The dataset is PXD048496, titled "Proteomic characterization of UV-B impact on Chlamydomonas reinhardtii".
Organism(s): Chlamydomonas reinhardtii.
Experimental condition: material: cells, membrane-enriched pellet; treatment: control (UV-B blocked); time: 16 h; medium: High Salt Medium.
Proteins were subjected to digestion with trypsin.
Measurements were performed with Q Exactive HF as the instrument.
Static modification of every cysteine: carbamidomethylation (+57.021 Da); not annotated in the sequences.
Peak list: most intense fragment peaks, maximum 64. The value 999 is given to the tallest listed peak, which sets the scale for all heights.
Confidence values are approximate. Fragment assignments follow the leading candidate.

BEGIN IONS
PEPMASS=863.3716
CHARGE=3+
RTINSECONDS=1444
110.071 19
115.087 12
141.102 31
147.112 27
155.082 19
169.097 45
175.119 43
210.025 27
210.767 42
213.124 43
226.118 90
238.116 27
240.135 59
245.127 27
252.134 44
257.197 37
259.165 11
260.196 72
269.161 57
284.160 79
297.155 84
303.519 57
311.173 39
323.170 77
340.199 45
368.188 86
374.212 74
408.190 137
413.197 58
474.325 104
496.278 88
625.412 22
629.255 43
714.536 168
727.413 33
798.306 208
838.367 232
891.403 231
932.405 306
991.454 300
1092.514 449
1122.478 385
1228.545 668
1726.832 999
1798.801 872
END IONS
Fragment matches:
  175.119 y1+
  374.212 y3+
  252.134 y4++
  838.367 y7+
  226.118 b3+
  297.155 b4+
  368.188 b5+
  1228.545 y11-CH4SO+
  1798.801 y15-CH4SO+
  269.161 a4+
  340.199 a5+
  110.071 immonium H
Interpretation: AGPAAADGDPFYYHTTDM[Oxidation]STEQAR (prob. 0.90)
Elemental formula: C110H158N30O41S
Calculated mass: 2587.0921 Da
Error: +0.3 ppm
Bonds covered: 7 of 23
Protein's organism: Chlamydomonas reinhardtii
Measured neutral mass: 2587.093 Da
Stretches of unproven order: A1-P3, A6-D17, M18-T20, Q22-A23